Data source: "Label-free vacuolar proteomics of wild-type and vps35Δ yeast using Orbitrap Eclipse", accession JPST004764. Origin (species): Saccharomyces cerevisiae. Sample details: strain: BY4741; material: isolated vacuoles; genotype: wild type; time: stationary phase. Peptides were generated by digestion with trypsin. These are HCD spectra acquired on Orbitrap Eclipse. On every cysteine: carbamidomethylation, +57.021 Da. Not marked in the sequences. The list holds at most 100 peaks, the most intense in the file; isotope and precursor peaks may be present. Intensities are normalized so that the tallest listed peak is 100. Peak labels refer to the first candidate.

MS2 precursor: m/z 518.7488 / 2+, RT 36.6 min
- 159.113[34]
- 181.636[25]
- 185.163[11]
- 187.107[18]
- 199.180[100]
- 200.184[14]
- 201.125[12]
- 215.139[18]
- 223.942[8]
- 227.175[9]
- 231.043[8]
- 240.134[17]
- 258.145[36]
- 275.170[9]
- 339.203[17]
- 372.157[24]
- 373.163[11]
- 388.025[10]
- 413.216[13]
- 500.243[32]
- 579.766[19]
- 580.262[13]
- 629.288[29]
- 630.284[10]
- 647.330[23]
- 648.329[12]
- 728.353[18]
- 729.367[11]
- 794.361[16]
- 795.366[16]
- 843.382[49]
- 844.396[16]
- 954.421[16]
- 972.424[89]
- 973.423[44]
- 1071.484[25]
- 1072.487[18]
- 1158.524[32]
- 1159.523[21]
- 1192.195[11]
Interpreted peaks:
258.15 → y2-NH3
372.16 → b3-H2O
647.33 → y4
215.14 → a2
794.36 → y5
648.33 → y4 13C
373.16 → b3-H2O 13C
275.17 → y2
Best match: EIM[Oxidation]WWQK, secure, 98%
Modifications: oxidation on M3
Chemical formula: C49H69N11O12S
Error: -1.7 ppm
Matched intensity: 16%
Cleavages seen: 3 of 6
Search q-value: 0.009
Protein match: Vacuolar v-SNARE NYV1 (NYV1, Q12255)
Residues: 222-228
Protein's organism: Saccharomyces cerevisiae
Observed mass: 1035.483 Da
Order not fixed by the main ion series: E1-I2, Q6-K7